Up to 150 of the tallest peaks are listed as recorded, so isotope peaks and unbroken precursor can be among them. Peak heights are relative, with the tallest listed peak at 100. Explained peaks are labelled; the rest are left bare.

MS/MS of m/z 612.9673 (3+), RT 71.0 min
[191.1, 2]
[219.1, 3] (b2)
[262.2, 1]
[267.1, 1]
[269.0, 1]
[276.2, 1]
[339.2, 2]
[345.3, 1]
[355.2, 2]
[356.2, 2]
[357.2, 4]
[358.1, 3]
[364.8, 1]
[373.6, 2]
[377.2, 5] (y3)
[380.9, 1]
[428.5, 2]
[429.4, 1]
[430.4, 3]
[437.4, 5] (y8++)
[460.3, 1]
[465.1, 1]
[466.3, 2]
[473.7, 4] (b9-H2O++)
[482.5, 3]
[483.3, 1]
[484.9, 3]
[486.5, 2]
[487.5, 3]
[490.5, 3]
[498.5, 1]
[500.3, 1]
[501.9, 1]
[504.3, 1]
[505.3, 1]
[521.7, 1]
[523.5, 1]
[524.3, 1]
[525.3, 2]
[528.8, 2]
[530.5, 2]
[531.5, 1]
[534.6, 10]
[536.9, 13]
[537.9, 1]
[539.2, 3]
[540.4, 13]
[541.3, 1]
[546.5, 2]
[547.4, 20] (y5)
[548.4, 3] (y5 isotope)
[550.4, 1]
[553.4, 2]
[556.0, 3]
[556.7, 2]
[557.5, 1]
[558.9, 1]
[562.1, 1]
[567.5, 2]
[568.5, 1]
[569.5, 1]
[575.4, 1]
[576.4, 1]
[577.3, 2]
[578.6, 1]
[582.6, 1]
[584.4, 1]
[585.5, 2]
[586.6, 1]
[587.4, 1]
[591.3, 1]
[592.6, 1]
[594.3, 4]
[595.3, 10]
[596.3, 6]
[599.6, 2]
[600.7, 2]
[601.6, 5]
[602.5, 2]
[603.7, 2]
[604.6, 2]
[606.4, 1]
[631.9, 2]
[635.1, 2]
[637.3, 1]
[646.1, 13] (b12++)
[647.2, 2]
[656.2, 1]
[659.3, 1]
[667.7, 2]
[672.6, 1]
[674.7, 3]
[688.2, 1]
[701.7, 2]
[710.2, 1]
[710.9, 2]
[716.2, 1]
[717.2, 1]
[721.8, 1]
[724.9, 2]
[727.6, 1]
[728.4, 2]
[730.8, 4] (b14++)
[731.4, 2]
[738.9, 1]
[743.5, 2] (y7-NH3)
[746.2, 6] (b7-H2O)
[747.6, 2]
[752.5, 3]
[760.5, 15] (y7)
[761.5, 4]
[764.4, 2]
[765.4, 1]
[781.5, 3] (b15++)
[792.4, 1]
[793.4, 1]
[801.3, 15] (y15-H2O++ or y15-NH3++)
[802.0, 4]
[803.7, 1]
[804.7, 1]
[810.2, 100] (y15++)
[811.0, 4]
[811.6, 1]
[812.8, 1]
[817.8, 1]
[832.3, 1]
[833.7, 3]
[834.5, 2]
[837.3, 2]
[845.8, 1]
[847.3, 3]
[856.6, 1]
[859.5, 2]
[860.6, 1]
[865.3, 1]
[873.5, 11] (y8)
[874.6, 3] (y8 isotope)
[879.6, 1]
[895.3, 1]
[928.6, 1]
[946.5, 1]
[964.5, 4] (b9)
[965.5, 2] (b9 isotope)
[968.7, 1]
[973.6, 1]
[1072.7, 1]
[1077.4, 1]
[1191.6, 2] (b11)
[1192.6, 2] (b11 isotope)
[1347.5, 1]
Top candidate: SMPGMMETVLNVGLTEK
ID confidence: 99%
Molecular formula: C77H133N19O26S3 | Calculated mass: 1835.8831 Da | Error: -1.7 ppm | Intensity explained: 46% | Bonds covered: 7 of 16 | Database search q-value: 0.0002 | Order not shown by the fragments: S1-M2, P3-V9, G13-L14, E16-K17

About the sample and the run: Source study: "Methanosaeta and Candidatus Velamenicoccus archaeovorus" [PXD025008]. Sample conditions: run type: fraction series; organism: Methanosaeta and Candidatus Velamenicoccus archaeovorus (enrichment culture); material: cells; medium: methanogenic medium with limonene as carbon source; extract: 10 000 S pellet (10kS cells); fraction: gel slice 02. Digest: trypsin. Tandem mass spectra were obtained on LTQ Orbitrap Velos by means of CID fragmentation. Fragment m/z values are accurate only to about 0.5.